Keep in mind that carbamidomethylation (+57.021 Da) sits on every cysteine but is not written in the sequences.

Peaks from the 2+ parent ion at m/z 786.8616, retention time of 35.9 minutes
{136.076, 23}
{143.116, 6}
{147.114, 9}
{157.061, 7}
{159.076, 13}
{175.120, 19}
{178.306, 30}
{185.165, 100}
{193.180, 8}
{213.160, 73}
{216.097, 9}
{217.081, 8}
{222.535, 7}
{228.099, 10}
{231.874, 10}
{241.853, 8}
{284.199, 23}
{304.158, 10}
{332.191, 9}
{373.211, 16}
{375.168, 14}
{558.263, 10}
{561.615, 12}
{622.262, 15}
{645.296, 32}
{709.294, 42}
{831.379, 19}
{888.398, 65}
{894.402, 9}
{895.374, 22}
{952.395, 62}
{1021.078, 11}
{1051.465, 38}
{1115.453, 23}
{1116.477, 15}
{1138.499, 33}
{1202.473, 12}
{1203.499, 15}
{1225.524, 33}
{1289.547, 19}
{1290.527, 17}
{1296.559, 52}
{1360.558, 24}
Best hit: LVASSYGWSGNM(ox)ER
Confidence: near certain
Modified residues: oxidation on M12 | Formula: C67H101N19O23S | Calculated monoisotopic mass: 1571.7038 Da | Mass error: +3.1 ppm | Share of listed intensity explained: 74% | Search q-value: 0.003
Peak identities:
  175.120 y1 +R
  304.158 y2 +E
  622.262 y5 +GNM(ox)
  709.294 y6 +S
  895.374 y7 +W
  952.395 y8 +G
  1115.453 y9 +Y
  1360.558 y12 +ASS
  213.160 b2 +LV
  284.199 b3 +A
  558.263 y5-CH4SO
  645.296 y6-CH4SO
  831.379 y7-CH4SO
  888.398 y8-CH4SO
  1051.465 y9-CH4SO
  1138.499 y10-CH4SO
  1225.524 y11-CH4SO
  1296.559 y12-CH4SO
  185.165 a2
  159.076 internal AS
  136.076 Imm-Y

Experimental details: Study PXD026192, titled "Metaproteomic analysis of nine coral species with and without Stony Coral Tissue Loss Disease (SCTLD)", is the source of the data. Recorded for this sample: organism: Colpophyllia natans; material: coral nubbin (tissue with skeleton). Digestion: trypsin. The mass spectrometer was Orbitrap Fusion Lumos.